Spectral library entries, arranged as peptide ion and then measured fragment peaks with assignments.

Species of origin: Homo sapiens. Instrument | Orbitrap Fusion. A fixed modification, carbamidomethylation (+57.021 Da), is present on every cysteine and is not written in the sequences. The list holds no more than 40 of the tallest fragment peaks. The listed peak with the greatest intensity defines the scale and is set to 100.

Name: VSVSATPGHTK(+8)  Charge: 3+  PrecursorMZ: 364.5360
120.0802 : 16%,
129.1018 : 34%,
130.0859 : 17%,
131.0810 : 19% (int(SA-CO)),
136.0751 : 39%,
137.1158 : 11% (y1-H2O),
147.1123 : 18%,
149.0228 : 10%,
159.0760 : 17% (int(SA)),
159.1122 : 100% (a2),
169.0965 : 12% (b2-H2O),
173.5042 : 19%,
175.1186 : 27%,
187.1070 : 29% (b2),
231.0972 : 14%,
239.1134 : 14% (int(HT)),
251.1505 : 10%,
256.1290 : 9% (int(TPG)),
256.1738 : 12% (y2),
258.1441 : 12% (int(VSA)),
260.1232 : 10% (int(SAT)),
274.1567 : 11% (y5^2+),
274.1875 : 9%,
275.1235 : 12%,
292.1382 : 15% (int(PGH)),
294.1194 : 8%,
337.1620 : 13%,
346.2232 : 18%,
370.2082 : 9%,
375.2233 : 14% (y3-H2O),
393.1841 : 12% (int(TPGH)),
393.2342 : 16% (y3),
420.1752 : 8%,
450.2538 : 11% (y4),
469.2883 : 16%,
485.2350 : 10%,
529.2958 : 29% (y5-H2O),
547.3058 : 74% (y5),
630.3341 : 14%,
806.4251 : 15% (y8)
Estimated probability: 0.99

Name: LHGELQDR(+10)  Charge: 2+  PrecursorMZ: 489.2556
129.1021 : 4%,
133.0429 : 2%,
147.1126 : 4%,
166.0609 : 19%,
178.1336 : 5%,
185.1270 : 17% (y1),
195.0874 : 6% (int(HG)),
213.0871 : 2%,
218.1497 : 6%,
223.1551 : 14% (a2),
234.1233 : 17%,
251.1500 : 39% (b2),
254.1498 : 6%,
272.1607 : 3%,
274.1870 : 3%,
300.1548 : 2% (y2),
308.1714 : 3% (b3),
324.1307 : 2% (int(HGE)),
331.2336 : 2%,
343.1965 : 2%,
402.2817 : 6%,
423.7080 : 3% (y7-H2O^2+),
428.2125 : 3% (y3),
432.2122 : 4%,
432.7128 : 68% (y7^2+),
437.2129 : 2% (b4),
471.7362 : 23%,
480.2452 : 2% (precursor-H2O^2+),
508.7541 : 4%,
517.3063 : 2%,
541.2957 : 11% (y4),
646.3491 : 3%,
670.3370 : 7% (y5),
680.2986 : 2%,
709.3395 : 3%,
726.3580 : 6%,
727.3585 : 100% (y6),
804.4194 : 3%,
864.4142 : 3% (y7),
919.4435 : 2%
Estimated probability: 0.99